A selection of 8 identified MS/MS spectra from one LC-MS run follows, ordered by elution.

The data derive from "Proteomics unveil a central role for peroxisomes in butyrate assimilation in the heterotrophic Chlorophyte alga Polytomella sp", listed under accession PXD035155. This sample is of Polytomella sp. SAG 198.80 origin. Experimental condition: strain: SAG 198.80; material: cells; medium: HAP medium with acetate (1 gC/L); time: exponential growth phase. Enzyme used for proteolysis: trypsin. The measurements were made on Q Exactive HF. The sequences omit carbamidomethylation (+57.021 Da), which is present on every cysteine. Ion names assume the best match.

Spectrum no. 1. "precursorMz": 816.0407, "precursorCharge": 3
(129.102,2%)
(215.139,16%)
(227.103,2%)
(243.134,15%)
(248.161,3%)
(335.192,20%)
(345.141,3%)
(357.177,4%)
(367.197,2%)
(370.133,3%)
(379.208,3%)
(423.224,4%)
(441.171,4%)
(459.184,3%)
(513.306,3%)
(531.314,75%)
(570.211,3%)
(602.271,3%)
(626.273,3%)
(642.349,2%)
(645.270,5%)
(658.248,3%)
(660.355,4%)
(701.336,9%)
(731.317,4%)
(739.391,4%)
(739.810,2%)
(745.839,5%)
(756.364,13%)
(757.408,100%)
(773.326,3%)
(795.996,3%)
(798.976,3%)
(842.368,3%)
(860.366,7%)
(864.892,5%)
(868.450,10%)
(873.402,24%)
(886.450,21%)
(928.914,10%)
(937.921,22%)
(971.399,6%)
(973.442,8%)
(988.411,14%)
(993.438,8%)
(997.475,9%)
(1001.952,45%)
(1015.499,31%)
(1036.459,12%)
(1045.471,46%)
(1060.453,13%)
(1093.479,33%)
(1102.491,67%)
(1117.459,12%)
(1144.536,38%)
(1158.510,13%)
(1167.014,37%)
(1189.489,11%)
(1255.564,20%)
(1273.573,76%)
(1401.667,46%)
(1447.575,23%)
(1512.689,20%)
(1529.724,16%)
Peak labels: y2 at 248.161, y3 at 335.192, y5 at 531.314, y6 at 660.355, y7 at 757.408, y7++ at 379.208, y8 at 886.450, y9 at 1015.499, y10 at 1144.536, y11 at 1273.573, y12 at 1401.667, y12++ at 701.336, y13 at 1529.724, y15++ at 873.402, y16++ at 937.921, y17++ at 973.442, y18++ at 1001.952, y19++ at 1045.471, y20++ at 1102.491, y21++ at 1167.014, b2 at 243.134, b3 at 357.177, y1-H2O at 129.102, y5-H2O at 513.306, y6-H2O at 642.349, y7-H2O at 739.391, y8-H2O at 868.450, y9-H2O at 997.475, y11-H2O at 1255.564, y13-NH3 at 1512.689, y13-H2O++ at 756.364, y15-NH3++ at 864.892, y16-H2O++ at 928.914, y18-NH3++ at 993.438, y19-H2O++ at 1036.459, y20-H2O++ at 1093.479, y21-NH3++ at 1158.510, a2 at 215.139, internal-EP at 227.103, internal-SEQ at 345.141, internal-PEPV at 423.224
Best hit: IENSGAESEQKEEEEPEPVSTK 0.99
Modified residues: none; Backbone bonds with an ion: 18 of 21; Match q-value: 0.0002

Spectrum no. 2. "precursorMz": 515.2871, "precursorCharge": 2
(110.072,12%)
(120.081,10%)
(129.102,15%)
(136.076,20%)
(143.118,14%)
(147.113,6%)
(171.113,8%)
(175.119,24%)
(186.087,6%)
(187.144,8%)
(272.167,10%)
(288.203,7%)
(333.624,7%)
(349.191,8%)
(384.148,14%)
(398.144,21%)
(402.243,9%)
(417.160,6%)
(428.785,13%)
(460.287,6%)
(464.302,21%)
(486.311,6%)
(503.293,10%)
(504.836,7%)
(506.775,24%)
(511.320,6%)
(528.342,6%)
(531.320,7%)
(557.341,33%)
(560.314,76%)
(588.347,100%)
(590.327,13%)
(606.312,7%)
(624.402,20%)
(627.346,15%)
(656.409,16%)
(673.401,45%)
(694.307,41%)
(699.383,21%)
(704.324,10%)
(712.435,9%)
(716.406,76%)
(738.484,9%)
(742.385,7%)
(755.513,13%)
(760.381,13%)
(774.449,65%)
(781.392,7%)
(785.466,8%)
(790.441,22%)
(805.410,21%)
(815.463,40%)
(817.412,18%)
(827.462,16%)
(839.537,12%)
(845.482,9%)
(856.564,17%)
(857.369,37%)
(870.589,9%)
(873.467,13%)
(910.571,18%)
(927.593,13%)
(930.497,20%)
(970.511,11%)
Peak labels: y1 at 175.119, y2 at 288.203, y4 at 460.287, y5 at 531.320, y6 at 588.347, y7 at 716.406, y8 at 815.463, y9 at 930.497, y7-NH3 at 699.383, precursor-NH3++ at 506.775
Best hit: VDVQGAATLR 0.99
Modified residues: none; Backbone bonds with an ion: 8 of 9; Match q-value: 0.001

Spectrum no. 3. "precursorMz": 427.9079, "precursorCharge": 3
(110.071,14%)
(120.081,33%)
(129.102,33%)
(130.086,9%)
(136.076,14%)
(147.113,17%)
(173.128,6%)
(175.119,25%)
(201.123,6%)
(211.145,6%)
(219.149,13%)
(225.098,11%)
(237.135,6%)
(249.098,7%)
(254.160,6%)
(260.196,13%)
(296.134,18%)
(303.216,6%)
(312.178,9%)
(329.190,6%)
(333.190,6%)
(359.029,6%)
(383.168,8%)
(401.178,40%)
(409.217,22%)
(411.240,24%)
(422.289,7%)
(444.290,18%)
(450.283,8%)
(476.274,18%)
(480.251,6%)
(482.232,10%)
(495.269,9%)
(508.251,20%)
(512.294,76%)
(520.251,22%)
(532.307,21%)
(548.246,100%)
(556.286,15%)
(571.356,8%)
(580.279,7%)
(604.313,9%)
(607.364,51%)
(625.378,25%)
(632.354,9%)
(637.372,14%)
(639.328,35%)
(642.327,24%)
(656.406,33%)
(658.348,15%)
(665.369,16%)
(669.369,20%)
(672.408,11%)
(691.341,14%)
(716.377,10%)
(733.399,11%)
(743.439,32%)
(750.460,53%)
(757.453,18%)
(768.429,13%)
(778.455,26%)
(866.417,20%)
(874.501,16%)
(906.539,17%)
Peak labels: y1 at 175.119, y2 at 312.178, y3 at 411.240, y4 at 512.294, y5 at 625.378, b2 at 225.098, b3 at 296.134, b4 at 409.217, b5 at 556.286, y4-NH3 at 495.269, y5-H2O at 607.364, b6-H2O at 639.328, immonium H at 110.071, immonium F at 120.081
Best hit: SHAIFTITVHR 0.99
Modified residues: none; Backbone bonds with an ion: 9 of 10; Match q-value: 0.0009

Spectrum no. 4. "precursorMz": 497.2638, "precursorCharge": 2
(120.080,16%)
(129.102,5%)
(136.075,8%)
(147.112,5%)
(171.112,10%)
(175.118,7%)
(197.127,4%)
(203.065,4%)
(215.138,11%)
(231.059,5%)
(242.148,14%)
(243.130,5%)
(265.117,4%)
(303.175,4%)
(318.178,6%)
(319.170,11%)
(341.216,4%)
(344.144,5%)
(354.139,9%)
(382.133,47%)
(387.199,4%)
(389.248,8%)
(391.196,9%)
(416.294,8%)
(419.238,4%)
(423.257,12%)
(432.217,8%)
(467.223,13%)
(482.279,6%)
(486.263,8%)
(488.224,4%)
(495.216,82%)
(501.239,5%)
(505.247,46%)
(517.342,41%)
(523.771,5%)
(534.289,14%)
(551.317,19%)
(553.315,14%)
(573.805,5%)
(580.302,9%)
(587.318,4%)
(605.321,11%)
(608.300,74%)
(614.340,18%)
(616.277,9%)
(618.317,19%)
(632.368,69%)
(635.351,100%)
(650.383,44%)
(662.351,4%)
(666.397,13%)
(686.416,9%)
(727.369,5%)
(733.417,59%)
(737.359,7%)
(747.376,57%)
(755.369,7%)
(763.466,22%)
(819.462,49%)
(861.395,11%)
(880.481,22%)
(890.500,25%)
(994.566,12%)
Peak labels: y1 at 147.112, y3 at 423.257, y4 at 551.317, y5 at 650.383, y6 at 763.466, b2 at 231.059, b3 at 344.144, y1-H2O at 129.102, y4-NH3 at 534.289, a2 at 203.065, immonium Y at 136.075
Best hit: DDLVQYIK 0.90
Modified residues: none; Backbone bonds with an ion: 5 of 7; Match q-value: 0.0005

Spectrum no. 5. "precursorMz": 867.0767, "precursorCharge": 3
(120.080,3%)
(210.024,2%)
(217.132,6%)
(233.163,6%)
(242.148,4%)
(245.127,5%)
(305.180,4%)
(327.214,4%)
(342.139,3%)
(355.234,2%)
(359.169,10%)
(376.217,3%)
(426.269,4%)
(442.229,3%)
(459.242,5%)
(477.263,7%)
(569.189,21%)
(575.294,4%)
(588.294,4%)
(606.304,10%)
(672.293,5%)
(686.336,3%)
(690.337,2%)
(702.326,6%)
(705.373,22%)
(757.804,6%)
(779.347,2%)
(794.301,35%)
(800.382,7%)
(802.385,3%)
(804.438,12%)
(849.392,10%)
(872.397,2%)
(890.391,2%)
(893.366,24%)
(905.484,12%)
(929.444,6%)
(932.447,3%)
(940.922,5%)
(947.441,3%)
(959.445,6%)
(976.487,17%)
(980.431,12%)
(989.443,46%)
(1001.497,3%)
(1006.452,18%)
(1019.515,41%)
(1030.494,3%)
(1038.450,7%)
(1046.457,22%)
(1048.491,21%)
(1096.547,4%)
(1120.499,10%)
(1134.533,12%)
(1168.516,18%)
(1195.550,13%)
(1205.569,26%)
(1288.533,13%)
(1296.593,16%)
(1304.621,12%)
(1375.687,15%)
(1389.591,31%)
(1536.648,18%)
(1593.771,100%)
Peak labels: y3 at 459.242, y5 at 702.326, y6 at 849.392, y8 at 1048.491, y9 at 1195.550, y10 at 1296.593, y13 at 1593.771, b6 at 569.189, b8 at 794.301, b9 at 893.366, b10 at 1006.452, y7-H2O at 959.445, immonium F at 120.080
Best hit: HDSGGDPQVIPSLTFAQFQDFHR 0.90
Modified residues: none; Backbone bonds with an ion: 10 of 22; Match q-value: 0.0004

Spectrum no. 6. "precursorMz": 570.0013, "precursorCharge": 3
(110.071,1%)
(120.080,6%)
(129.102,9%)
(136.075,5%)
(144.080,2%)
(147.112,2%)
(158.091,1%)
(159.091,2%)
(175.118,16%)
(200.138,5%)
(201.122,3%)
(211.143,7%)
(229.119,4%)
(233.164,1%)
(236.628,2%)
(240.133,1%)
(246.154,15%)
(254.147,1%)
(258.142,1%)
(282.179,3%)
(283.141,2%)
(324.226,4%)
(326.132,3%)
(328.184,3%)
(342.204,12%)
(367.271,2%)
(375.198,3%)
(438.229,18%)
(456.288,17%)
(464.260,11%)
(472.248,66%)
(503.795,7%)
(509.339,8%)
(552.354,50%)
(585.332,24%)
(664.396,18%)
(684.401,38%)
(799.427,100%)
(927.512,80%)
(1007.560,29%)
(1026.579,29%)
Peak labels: y1 at 175.118, y2 at 246.154, y3 at 375.198, y4 at 472.248, y4++ at 236.628, y5 at 585.332, y6 at 684.401, y7 at 799.427, y8 at 927.512, y8++ at 464.260, y9 at 1026.579, y1-NH3 at 158.091, b3-NH3 at 326.132, b4-H2O at 438.229, b6-H2O at 664.396, b9-NH3 at 1007.560, b9-H2O++ at 503.795, a2 at 200.138, internal-DL-CO at 201.122, internal-IP at 211.143, internal-DL at 229.119, internal-VDL at 328.184
Best hit: QVDLILVKDVIPEAR 0.99
Modified residues: none; Backbone bonds with an ion: 9 of 14; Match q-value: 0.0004

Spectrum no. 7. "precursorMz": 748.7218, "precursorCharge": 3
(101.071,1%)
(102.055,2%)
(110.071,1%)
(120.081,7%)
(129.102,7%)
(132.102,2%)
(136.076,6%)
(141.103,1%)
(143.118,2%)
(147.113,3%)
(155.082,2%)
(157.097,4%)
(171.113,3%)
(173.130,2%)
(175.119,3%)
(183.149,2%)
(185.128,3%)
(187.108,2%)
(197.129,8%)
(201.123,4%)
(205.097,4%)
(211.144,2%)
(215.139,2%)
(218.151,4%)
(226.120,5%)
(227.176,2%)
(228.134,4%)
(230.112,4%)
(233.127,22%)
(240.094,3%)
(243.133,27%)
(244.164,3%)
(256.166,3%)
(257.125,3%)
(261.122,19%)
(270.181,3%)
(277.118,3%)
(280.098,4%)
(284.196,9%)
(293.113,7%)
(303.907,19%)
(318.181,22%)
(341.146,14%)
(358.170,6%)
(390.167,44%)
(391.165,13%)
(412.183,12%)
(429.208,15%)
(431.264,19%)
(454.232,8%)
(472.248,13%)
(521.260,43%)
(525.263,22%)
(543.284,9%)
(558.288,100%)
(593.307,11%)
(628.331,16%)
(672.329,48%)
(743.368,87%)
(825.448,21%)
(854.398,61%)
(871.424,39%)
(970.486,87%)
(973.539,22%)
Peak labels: y1 at 147.113, y2 at 218.151, y5 at 558.288, y6 at 672.329, y7 at 743.368, y8 at 871.424, y9 at 970.486, b2 at 157.097, b3 at 270.181, b7 at 628.331, y2-NH3 at 201.123, y8-NH3 at 854.398, a2 at 129.102, internal-AL at 185.128, internal-SV at 187.108, internal-PQ at 226.120, internal-VQ at 228.134, internal-AAL at 256.166, internal-FE at 277.118, internal-PQD at 341.146, internal-PQDA at 412.183, immonium Q at 101.071, immonium E at 102.055, immonium F at 120.081
Best hit: GVLSEAALAFESVVQANPQDAK 0.90
Modified residues: none; Backbone bonds with an ion: 10 of 21; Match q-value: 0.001

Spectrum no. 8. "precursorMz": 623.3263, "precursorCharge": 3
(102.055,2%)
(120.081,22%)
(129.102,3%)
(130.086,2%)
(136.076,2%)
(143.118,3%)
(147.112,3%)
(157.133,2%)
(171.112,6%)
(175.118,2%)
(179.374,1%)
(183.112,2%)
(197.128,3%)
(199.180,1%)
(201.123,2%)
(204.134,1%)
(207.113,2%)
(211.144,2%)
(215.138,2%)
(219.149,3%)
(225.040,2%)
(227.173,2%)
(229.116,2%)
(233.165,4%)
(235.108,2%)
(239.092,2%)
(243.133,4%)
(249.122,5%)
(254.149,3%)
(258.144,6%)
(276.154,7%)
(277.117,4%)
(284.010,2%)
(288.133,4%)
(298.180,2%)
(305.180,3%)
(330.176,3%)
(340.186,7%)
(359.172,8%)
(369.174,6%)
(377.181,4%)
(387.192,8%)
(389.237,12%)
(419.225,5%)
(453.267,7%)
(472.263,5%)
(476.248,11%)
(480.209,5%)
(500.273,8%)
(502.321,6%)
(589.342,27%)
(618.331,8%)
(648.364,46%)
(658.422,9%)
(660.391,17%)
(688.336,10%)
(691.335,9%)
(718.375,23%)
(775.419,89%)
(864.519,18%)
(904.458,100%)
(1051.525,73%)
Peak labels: y1 at 147.112, y2 at 276.154, y3 at 389.237, y4 at 502.321, y6 at 660.391, y7 at 775.419, y8 at 904.458, y9 at 1051.525, b2 at 171.112, b5 at 476.248, b7 at 718.375, y1-H2O at 129.102, y1-NH3 at 130.086, y2-H2O at 258.144, a2 at 143.118, internal-SL-H2O at 183.112, internal-LL-CO at 199.180, internal-SL at 201.123, internal-SF-CO at 207.113, internal-IE-CO at 215.138, internal-LL at 227.173, internal-EV at 229.116, internal-SF at 235.108, internal-IE at 243.133, internal-FE-CO at 249.122, internal-FE at 277.117, internal-AASF at 377.181, internal-ASFI at 419.225, immonium E at 102.055, immonium F at 120.081
Best hit: VAASFIEVFEDASLLEK 0.99
Modified residues: none; Backbone bonds with an ion: 11 of 16; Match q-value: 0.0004